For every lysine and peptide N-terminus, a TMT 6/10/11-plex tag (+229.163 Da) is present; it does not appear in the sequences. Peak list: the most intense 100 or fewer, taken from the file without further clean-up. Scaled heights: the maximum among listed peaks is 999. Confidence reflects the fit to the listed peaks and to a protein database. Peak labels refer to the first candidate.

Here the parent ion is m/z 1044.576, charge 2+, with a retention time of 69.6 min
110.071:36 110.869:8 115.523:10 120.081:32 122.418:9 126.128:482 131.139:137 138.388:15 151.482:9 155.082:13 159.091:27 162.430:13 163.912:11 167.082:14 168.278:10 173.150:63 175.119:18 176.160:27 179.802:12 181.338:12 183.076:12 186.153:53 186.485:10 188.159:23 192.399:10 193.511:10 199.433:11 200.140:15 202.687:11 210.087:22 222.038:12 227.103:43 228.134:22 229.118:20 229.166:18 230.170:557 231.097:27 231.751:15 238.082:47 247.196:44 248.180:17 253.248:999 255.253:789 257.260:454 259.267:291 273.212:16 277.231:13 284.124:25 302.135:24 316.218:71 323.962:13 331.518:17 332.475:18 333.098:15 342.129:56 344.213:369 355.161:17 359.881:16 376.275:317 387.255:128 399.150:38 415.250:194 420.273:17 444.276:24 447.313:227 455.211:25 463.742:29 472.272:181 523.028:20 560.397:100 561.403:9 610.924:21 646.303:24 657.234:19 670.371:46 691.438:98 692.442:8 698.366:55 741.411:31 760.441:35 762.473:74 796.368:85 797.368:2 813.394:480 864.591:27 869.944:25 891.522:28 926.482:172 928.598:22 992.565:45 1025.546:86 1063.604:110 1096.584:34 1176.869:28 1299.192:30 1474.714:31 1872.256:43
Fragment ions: y1 +K (376.275) | y2 +A (447.313) | y3 +L (560.397) | y4 +M (691.438) | y5 +A (762.473) | y6 +E (891.522) | y7 +T (992.565) | y8 +A (1063.604) | b1 +N (344.213) | b2 +A (415.250) | b3 +G (472.272) | b5 +PE (698.366) | b6 +D (813.394) | b7 +L (926.482) | b8 +V (1025.546) | b9 +A (1096.584) | b6-NH3 (796.368) | a1 (316.218) | a2 (387.255) | a3 (444.276) | a5 (670.371) | internal-GPE (284.124) | internal-ATE (302.135) | internal-PED (342.129) | internal-AGPE (355.161) | internal-GPED (399.150) | internal-PEDL (455.211) | cleaved tag (230.170) | tag reporter (126.128) | tag reporter (131.139) | y3 13C (561.403) | y4 13C (692.442) | b6-NH3 13C (797.368)
Putative peptide: NAGPEDLVATEAMLAK 0.99
Modified residues: only the fixed ones; Intensity explained: 53%; Cleavages seen: 14 of 15

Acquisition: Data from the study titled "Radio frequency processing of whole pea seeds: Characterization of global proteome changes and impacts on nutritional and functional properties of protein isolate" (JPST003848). Species sampled: Lathyrus oleraceus subsp. oleraceus. Sample details: material: seed protein isolate. The sample was digested using trypsin. Instrument used: Q Exactive.